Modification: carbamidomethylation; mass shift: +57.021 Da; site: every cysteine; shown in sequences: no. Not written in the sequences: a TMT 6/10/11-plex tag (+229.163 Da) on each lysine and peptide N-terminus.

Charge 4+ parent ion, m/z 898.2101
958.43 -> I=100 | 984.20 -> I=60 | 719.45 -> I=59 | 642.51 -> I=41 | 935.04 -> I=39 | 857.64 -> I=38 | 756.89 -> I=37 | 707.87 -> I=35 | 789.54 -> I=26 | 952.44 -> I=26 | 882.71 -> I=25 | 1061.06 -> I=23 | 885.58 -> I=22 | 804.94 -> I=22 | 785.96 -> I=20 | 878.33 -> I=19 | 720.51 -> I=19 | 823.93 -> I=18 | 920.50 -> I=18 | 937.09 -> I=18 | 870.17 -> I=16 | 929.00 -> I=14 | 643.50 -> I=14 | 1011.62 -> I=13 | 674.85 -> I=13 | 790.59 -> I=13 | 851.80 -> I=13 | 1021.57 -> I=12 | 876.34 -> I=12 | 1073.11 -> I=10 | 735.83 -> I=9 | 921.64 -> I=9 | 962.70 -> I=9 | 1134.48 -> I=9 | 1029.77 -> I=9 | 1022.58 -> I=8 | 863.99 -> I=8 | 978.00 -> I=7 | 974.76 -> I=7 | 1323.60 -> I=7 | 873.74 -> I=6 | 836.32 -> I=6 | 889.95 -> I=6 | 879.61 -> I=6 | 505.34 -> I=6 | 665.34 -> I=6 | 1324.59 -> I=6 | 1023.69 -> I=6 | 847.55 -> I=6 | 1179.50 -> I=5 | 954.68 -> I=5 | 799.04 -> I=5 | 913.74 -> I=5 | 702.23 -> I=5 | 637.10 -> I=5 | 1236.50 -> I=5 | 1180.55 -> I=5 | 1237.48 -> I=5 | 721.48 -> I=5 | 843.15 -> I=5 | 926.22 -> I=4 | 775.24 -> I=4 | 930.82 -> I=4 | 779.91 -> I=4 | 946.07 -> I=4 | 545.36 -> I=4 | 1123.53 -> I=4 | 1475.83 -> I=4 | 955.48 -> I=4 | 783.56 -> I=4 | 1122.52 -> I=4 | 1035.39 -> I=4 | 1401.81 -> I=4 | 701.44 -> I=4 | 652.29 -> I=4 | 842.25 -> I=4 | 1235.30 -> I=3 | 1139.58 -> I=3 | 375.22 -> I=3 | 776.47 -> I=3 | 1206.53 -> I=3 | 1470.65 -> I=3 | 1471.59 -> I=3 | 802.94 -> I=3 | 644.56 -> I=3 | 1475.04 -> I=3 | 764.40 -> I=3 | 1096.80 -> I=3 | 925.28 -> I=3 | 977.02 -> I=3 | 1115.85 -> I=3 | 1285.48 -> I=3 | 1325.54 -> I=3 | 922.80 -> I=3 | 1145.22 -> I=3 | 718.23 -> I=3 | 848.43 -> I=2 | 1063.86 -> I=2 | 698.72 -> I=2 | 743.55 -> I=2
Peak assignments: 375.22 = y(3), 545.36 = y(5), 642.51 = y(6), 789.54 = y(7), 920.50 = y(8), 1021.57 = y(9), 1122.52 = y(10), 1323.60 = y(13), 1470.65 = y(14), 735.83 = y(14)^2+, 842.25 = y(16)^2+, 505.34 = b(2), 719.45 = b(4), 1061.06 = b(14)^2+, 707.87 = b(14)^3+, 1134.48 = b(15)^2+, 756.89 = b(15)^3+, 701.44 = b(4)-18, 643.50 = y(6) M+1, 720.51 = b(4) M+1, 790.59 = y(7) M+1, 921.64 = y(8) M+1, 1022.58 = y(9) M+1, 1324.59 = y(13) M+1, 1471.59 = y(14) M+1
Likeliest peptide: CDVDVRKELYGNIVM[Oxidation]SGGTTMFPGIAER (confidence 99%)
PTMs: oxidation on M15
Formula: C149[13C]8H255N39[15N]2O48S3
Theoretical neutral mass: 3588.8144 Da
Precursor error: -0.9 ppm
Bonds covered: 12 of 27
Protein match: Actin (ACT1, P60010)
Organism: Saccharomyces cerevisiae
Stretches of unproven order: C1-D2, V3-D4, V5-N12, I13-V14, S16-G18, G24-I25, A26-R28

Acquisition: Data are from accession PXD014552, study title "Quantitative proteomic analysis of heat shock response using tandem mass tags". The sample under study is from Saccharomyces cerevisiae. Recorded for this sample: run type: fraction series; method: TMT 2-plex, multinotch SPS-MS3, Orbitrap Fusion; fraction: super-fraction 8. The fragment scans are low resolution (about ±0.5 m/z).